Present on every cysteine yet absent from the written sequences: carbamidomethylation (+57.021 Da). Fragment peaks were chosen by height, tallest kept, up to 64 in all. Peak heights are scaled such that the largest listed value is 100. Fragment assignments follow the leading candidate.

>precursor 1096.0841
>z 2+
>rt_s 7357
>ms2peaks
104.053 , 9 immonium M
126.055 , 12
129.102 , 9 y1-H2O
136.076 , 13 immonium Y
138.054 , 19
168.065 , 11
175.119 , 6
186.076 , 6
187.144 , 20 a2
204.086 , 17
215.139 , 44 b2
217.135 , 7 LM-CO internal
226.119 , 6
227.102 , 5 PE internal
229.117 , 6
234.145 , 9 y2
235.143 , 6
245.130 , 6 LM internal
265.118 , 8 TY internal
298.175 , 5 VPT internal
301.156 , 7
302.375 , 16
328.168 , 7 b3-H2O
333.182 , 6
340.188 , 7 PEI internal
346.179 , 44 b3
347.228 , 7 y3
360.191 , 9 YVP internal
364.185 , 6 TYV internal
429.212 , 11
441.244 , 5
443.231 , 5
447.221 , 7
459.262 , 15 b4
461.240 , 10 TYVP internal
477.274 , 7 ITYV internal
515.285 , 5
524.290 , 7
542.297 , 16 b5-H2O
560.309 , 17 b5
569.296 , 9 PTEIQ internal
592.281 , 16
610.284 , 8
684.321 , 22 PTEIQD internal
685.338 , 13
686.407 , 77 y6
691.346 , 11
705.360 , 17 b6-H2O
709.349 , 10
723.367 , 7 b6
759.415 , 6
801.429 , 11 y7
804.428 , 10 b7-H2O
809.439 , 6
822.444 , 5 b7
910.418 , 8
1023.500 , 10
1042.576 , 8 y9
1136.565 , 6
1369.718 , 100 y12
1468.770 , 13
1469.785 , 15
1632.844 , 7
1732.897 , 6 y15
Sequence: TLMITYVPTEIQDPEIISK - secure
PTMs: none; Mass error: +1.9 ppm; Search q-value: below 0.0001; Protein match: Osmosensitive cation channel TMEM63C (Tmem63c, Q8CBX0); Protein positions: 219-237; Precursor neutral mass: 2190.154 Da

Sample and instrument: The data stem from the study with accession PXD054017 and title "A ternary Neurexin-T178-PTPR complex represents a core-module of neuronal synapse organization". Species listed for the study: Mus musculus and Rattus norvegicus. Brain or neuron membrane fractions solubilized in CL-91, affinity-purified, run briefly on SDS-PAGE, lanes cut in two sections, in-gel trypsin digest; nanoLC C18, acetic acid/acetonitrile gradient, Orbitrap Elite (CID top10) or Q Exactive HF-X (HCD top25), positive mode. The sample: material: brain membrane fraction; treatment: none (input membranes); method: Q Exactive HF-X, HCD top25. Proteolytic enzyme: trypsin. MS/MS fragmentation: HCD.